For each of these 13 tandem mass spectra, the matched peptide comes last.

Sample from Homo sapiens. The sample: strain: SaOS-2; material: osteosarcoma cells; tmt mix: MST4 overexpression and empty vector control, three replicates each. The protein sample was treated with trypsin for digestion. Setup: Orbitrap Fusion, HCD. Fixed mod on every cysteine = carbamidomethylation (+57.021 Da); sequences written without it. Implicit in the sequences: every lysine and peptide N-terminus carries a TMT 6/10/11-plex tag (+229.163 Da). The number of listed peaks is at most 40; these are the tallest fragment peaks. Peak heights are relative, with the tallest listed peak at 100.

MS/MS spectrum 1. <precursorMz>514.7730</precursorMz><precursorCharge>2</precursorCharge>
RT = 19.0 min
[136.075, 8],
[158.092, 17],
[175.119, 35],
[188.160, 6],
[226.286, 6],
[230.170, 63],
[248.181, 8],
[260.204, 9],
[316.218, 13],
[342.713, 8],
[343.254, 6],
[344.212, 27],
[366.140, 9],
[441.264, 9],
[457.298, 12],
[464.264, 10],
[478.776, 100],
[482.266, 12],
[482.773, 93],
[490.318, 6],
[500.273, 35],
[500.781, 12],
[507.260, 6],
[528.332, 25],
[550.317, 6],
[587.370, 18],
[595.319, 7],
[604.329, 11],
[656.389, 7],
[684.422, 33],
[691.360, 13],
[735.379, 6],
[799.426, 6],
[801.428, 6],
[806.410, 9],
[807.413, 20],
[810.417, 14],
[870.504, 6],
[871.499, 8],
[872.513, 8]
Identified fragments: 482.773 is parent-CH4SO^2+ | 230.170 is tag ion | 175.119 is y1 | 158.092 is y1-NH3 | 691.360 is b5-CH4SO | 604.329 is b4-CH4SO | 441.264 is b3-CH4SO | 136.075 is imm(Y) | 595.319 is y5 | 507.260 is y4-NH3
Possible sequences:
  GM[+15.9949]AYSVR (0.90)
Error: -0.9 ppm
Intensity explained: 37%
Organism: Homo sapiens

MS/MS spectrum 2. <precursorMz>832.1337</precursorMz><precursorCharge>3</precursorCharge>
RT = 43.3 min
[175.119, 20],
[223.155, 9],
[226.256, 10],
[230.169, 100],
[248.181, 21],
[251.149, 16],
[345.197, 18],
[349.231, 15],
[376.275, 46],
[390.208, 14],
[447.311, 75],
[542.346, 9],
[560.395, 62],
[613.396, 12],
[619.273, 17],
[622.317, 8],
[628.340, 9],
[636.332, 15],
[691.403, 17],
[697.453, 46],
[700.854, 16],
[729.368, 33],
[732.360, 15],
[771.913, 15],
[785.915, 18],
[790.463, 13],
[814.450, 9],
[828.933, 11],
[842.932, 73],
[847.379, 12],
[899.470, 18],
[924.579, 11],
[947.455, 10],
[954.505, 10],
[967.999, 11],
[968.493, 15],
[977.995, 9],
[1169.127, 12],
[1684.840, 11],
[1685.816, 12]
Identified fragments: 230.169 is tag ion | 447.311 is y2 | 842.932 is b10^2+ | 560.395 is y3 | 697.453 is y4 | 376.275 is y1 | 729.368 is b8^2+ | 345.197 is b1 | 899.470 is b11^2+ | 785.915 is b9^2+ | 251.149 is IH internal | 700.854 is b7^2+ | 349.231 is y4^2+ | 968.493 is b12^2+ isotope | 636.332 is b6^2+ | 1684.840 is b10 | 924.579 is y6 | 967.999 is b12^2+ | 223.155 is IH-CO internal
Possible sequences:
  DYNKYEEGINIHLAK (0.99)
Error: -1.7 ppm
Intensity explained: 70%
Organism: Homo sapiens

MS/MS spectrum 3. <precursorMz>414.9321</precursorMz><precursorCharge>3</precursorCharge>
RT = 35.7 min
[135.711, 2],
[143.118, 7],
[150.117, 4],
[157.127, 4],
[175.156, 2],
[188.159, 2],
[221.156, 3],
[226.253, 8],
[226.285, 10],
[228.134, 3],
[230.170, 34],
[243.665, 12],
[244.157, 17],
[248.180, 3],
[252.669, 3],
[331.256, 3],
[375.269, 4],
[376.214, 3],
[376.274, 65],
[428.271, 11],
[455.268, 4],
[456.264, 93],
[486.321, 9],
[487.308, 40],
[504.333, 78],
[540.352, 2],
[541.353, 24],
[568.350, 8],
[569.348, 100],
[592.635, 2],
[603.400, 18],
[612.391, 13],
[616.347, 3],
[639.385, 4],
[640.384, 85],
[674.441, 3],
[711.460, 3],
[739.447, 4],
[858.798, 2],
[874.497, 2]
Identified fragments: 569.348 is b3 | 456.264 is b2 | 640.384 is b4 | 504.333 is y2 | 376.274 is y1 | 487.308 is y2-NH3 | 230.170 is tag ion | 541.353 is a3 | 603.400 is y3 | 244.157 is y2-NH3^2+ | 612.391 is a4 | 428.271 is a2 | 486.321 is y2-H2O | 739.447 is b5 | 674.441 is y4 | 252.669 is y2^2+ | 228.134 is VQ internal | 711.460 is a5
Possible sequences:
  PELAVQK (0.99)
Error: -0.4 ppm
Intensity explained: 86%
Organism: Homo sapiens

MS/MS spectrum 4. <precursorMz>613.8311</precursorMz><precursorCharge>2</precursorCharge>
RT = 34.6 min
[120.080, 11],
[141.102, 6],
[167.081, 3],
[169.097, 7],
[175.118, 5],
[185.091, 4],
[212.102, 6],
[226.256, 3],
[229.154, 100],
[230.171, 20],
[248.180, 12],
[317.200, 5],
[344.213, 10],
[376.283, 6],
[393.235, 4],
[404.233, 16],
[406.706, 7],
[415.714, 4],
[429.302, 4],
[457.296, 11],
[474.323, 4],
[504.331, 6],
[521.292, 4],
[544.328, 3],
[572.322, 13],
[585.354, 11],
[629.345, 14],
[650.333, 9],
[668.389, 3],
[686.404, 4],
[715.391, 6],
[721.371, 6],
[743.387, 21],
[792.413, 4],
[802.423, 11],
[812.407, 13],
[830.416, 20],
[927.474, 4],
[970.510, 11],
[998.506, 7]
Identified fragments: 229.154 is y2 | 743.387 is b6 | 830.416 is b7 | 230.171 is tag ion | 404.233 is b2 | 629.345 is b5 | 572.322 is b4 | 812.407 is b7-H2O | 802.423 is a7 | 970.510 is a9 | 169.097 is PA internal | 998.506 is b9 | 715.391 is a6 | 141.102 is PA-CO internal | 317.200 is b1 | 927.474 is b8 | 185.091 is SP internal | 167.081 is SP-H2O internal | 544.328 is a4
Possible sequences:
  SSPAGNSPAPL (0.99)
Error: -2.4 ppm
Intensity explained: 68%

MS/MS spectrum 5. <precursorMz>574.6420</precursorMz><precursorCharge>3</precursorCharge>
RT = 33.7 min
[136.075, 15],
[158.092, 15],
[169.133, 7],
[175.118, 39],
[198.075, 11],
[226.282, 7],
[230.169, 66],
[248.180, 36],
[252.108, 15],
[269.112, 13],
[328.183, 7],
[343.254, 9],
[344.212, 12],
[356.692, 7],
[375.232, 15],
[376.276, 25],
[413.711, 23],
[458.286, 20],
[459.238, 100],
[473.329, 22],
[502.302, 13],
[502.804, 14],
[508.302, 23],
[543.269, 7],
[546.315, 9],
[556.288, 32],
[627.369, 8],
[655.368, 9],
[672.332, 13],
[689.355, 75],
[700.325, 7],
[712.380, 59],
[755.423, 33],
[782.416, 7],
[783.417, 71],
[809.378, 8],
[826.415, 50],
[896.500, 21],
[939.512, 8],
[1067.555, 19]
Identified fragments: 459.238 is b2 | 689.355 is y6 | 783.417 is b6 | 230.169 is tag ion | 712.380 is b5 | 826.415 is y7 | 175.118 is y1 | 755.423 is a6 | 556.288 is b3 | 413.711 is y7^2+ | 896.500 is b7 | 1067.555 is y10 | 375.232 is y3 | 158.092 is y1-NH3 | 252.108 is HN internal | 672.332 is y6-NH3 | 344.212 is b1
Possible sequences:
  NDPVGAIHNAESLR (0.99)
Error: -1.0 ppm
Intensity explained: 69%
Organism: Homo sapiens

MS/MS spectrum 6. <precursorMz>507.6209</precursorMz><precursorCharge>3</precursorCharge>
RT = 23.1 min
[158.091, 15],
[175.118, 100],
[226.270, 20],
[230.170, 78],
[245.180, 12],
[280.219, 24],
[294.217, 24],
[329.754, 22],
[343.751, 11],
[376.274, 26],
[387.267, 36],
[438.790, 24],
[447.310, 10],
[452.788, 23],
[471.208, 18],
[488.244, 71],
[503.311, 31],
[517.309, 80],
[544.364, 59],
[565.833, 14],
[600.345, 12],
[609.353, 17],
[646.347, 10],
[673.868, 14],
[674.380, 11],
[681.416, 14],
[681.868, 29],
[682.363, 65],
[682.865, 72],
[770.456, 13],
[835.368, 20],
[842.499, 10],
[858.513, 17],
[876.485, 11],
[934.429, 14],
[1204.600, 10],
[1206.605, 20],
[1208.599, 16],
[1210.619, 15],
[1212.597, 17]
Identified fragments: 175.118 is y1 | 517.309 is b5^2+ | 230.170 is tag ion | 488.244 is y4 | 387.267 is b3^2+ | 294.217 is b1^2+ | 452.788 is b4^2+ | 835.368 is y7 | 609.353 is b7^2+ | 158.091 is y1-NH3 | 673.868 is b8^2+ | 934.429 is y8 | 565.833 is b6^2+ | 600.345 is b7-H2O^2+ | 343.751 is b2^2+
Possible sequences:
  KVSMEPSER (0.99)
Error: -1.7 ppm
Intensity explained: 48%
Organism: Homo sapiens

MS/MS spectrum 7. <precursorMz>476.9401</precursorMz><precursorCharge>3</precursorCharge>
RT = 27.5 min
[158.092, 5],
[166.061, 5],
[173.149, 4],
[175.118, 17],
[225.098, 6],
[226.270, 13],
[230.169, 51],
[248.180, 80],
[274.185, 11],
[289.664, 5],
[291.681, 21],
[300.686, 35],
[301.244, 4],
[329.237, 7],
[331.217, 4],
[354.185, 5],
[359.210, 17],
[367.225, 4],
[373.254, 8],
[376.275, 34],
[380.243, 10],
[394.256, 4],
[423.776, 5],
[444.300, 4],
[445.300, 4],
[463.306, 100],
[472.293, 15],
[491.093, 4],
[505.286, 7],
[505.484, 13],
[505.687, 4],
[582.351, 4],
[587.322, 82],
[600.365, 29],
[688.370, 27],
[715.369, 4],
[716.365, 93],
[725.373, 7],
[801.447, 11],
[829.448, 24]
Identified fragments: 463.306 is y2 | 716.365 is b4 | 587.322 is b3 | 230.169 is tag ion | 300.686 is y3^2+ | 376.275 is y1 | 600.365 is y3 | 688.370 is a4 | 829.448 is b5 | 291.681 is y3-H2O^2+ | 359.210 is b1 | 472.293 is b2 | 225.098 is HS internal | 331.217 is a1 | 582.351 is y3-H2O | 445.300 is y2-H2O | 444.300 is a2
Possible sequences:
  EIDEIHSK (0.99)
Error: -2.9 ppm
Intensity explained: 70%
Organism: Homo sapiens

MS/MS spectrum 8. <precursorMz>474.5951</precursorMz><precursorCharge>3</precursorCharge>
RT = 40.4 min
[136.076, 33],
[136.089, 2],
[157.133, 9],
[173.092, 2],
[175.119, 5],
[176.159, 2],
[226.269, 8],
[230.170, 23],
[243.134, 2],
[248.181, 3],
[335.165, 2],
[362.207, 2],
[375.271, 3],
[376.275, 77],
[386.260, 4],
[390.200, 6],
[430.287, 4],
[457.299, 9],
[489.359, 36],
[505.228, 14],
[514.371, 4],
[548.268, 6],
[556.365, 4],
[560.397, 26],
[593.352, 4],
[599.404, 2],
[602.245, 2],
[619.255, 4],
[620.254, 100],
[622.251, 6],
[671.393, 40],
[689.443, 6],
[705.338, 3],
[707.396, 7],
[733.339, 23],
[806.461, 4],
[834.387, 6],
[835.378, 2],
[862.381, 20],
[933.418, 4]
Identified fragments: 620.254 is b3 | 376.275 is y1 | 489.359 is y2 | 560.397 is y3 | 230.170 is tag ion | 733.339 is b4 | 862.381 is b5 | 505.228 is b2 | 689.443 is y4 | 834.387 is a5 | 390.200 is b1 | 933.418 is b6 | 362.207 is a1 | 243.134 is LE internal | 602.245 is b3-H2O
Possible sequences:
  CDDLEALK (0.99)
Error: -0.2 ppm
Intensity explained: 67%
Organism: Homo sapiens

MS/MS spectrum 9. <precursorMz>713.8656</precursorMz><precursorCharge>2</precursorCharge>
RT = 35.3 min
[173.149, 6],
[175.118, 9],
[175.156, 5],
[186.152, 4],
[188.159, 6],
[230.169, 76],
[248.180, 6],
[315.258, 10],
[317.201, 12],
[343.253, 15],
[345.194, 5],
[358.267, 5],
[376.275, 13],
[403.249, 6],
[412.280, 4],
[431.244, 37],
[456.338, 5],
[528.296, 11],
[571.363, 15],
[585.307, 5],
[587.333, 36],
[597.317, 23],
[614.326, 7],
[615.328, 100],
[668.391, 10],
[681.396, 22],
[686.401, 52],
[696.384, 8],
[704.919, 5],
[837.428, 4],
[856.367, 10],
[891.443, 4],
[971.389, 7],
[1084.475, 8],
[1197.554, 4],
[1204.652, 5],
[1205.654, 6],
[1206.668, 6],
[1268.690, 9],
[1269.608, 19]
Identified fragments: 230.169 is tag ion | 571.363 is b3 | 343.253 is b1 | 376.275 is y1 | 315.258 is a1 | 856.367 is y4 | 1084.475 is y6 | 971.389 is y5 | 358.267 is y1-H2O | 456.338 is b2
Possible sequences:
  LLDCCCK (0.90)
Error: -1.2 ppm
Intensity explained: 27%
Organism: Homo sapiens

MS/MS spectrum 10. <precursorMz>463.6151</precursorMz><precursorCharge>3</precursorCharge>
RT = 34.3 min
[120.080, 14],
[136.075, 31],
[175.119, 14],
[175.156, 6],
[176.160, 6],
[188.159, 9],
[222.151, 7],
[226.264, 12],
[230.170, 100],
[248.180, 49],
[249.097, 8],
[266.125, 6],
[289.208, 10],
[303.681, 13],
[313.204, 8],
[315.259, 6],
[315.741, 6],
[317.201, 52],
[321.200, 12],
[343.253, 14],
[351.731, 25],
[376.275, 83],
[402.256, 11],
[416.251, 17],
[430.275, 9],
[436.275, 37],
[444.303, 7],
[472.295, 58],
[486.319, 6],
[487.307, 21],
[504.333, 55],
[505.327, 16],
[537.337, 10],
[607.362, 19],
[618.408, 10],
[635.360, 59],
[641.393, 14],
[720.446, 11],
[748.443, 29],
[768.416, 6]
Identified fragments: 230.170 is tag ion | 376.275 is y1 | 635.360 is b3 | 472.295 is b2 | 504.333 is y2 | 136.075 is imm(Y) | 748.443 is b4 | 487.307 is y2-NH3 | 607.362 is a3 | 343.253 is b1 | 641.393 is y3 | 321.200 is y3^2+ | 720.446 is a4 | 444.303 is a2 | 315.259 is a1 | 486.319 is y2-H2O | 266.125 is HQ internal
Possible sequences:
  LEYLHQK (0.99)
Error: +0.4 ppm
Intensity explained: 60%
Organism: Homo sapiens

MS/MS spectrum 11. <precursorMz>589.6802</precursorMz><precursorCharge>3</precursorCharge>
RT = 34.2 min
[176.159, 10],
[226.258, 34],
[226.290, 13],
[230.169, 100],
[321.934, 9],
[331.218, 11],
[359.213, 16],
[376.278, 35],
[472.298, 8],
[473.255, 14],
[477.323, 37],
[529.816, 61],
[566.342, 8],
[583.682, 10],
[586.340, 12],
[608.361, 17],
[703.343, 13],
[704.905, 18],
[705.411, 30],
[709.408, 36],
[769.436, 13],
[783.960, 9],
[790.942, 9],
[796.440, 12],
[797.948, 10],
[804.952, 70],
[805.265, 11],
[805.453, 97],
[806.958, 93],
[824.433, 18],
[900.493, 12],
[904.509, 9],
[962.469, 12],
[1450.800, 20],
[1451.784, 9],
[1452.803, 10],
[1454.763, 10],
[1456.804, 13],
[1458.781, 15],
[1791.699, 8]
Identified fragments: 230.169 is tag ion | 529.816 is b5^2+ | 477.323 is y2 | 709.408 is y4 | 376.278 is y1 | 705.411 is y8^2+ isotope | 704.905 is y8^2+ | 824.433 is y5 | 608.361 is y3 | 359.213 is b1 | 473.255 is b2 | 586.340 is b3 | 331.218 is a1 | 583.682 is parent-H2O^3+ | 472.298 is b4^2+
Possible sequences:
  ENLKDTMTK (0.99)
Error: -1.6 ppm
Intensity explained: 44%
Organism: Homo sapiens

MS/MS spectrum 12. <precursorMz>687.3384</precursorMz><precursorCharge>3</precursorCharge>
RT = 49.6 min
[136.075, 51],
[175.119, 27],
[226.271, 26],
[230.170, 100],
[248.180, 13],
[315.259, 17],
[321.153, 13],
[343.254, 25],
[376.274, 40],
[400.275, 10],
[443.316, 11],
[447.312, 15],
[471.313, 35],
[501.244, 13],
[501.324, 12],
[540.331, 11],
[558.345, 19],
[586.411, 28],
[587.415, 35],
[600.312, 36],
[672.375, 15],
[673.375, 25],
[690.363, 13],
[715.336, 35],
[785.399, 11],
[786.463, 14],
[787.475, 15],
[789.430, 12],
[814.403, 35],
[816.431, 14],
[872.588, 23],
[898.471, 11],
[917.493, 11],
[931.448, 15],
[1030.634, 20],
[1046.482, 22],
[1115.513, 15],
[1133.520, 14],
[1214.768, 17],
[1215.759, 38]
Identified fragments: 230.170 is tag ion | 136.075 is imm(Y) | 600.312 is y4 | 471.313 is b3 | 715.336 is y5 | 814.403 is y6 | 175.119 is y1 | 1046.482 is b8 | 558.345 is b4 | 931.448 is b7 | 1115.513 is b9-H2O | 1133.520 is b9 | 816.431 is b6 | 501.244 is y3 | 321.153 is y2-NH3 | 540.331 is b4-H2O | 443.316 is a3
Possible sequences:
  AGLSEEDDSLVDVYYR (0.99)
Error: -0.7 ppm
Intensity explained: 51%
Organism: Homo sapiens

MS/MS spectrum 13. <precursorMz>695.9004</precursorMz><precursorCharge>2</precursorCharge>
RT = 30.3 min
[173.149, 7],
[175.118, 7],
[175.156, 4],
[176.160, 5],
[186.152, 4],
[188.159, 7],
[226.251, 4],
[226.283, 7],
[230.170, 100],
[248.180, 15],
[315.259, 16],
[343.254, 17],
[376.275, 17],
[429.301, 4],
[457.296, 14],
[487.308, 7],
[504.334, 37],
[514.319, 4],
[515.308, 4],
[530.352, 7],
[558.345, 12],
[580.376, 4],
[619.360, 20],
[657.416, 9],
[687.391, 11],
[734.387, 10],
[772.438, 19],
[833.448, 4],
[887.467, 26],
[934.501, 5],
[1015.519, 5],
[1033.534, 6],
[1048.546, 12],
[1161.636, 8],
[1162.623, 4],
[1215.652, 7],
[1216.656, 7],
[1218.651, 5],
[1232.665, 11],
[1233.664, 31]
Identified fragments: 230.170 is tag ion | 504.334 is y2 | 887.467 is b6 | 619.360 is y3 | 772.438 is b5 | 376.275 is y1 | 343.254 is b1 | 315.259 is a1 | 457.296 is b2 | 558.345 is b3 | 1048.546 is y7 | 687.391 is parent-NH3^2+ | 734.387 is y4 | 657.416 is b4 | 487.308 is y2-NH3 | 530.352 is a3 | 934.501 is y6 | 1015.519 is b7 | 833.448 is y5 | 429.301 is a2
Possible sequences:
  LNTVDDQK (0.99)
Error: -0.5 ppm
Intensity explained: 70%
Organism: Homo sapiens